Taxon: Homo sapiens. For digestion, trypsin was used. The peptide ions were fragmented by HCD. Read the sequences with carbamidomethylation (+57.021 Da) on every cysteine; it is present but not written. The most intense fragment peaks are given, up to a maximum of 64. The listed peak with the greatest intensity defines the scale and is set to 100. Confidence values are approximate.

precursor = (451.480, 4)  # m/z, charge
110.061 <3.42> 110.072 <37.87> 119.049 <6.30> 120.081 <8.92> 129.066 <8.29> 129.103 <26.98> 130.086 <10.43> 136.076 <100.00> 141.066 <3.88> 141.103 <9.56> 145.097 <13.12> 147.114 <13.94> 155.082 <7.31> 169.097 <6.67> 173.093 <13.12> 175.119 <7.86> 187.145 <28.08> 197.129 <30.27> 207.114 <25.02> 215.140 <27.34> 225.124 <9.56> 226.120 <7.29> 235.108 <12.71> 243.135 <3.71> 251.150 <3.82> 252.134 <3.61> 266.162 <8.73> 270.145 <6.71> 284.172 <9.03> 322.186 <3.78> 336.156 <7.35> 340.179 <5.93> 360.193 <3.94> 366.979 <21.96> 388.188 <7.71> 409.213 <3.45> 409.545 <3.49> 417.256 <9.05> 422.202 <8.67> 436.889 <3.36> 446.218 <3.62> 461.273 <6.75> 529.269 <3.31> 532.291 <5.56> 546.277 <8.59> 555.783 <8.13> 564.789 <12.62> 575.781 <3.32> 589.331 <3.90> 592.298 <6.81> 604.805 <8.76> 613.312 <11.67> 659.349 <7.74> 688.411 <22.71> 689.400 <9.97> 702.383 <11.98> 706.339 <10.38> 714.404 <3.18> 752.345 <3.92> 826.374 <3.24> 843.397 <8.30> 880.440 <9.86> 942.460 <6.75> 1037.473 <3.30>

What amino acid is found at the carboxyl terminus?
Residue: lysine (K).

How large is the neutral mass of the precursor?
Result 1801.891 Da; calc: (m/z − 1.00728) × 4.

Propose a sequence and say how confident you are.
ELYATPATLHNGNHHK - 99%

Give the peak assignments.
- 110.072: Imm-H
- 129.103: y1-H2O
- 130.086: y1-NH3
- 136.076: Imm-Y
- 141.103: internal PA-CO
- 145.097: internal AT-CO
- 147.114: y1
- 155.082: internal AT-H2O
- 169.097: internal PA
- 173.093: internal AT
- 207.114: internal YA-CO
- 215.140: a2
- 225.124: b2-H2O
- 235.108: internal YA
- 243.135: b2
- 251.150: internal LH
- 252.134: internal ATP-H2O
- 266.162: y2-H2O
- 270.145: internal ATP
- 284.172: y2
- 336.156: internal YAT
- 388.188: b3-H2O
- 409.213: y11+++
- 409.545: y11+++ iso1
- 422.202: y7++
- 529.269: y9++
- 555.783: y10-H2O++
- 564.789: y10++
- 592.298: y5
- 604.805: y11-NH3++
- 613.312: y11++
- 706.339: y6
- 826.374: y7-NH3
- 843.397: y7

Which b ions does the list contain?
b2.

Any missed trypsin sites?
No missed cleavages.

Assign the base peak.
The peak at m/z 136.076 is Imm-Y: the immonium ion of tyrosine.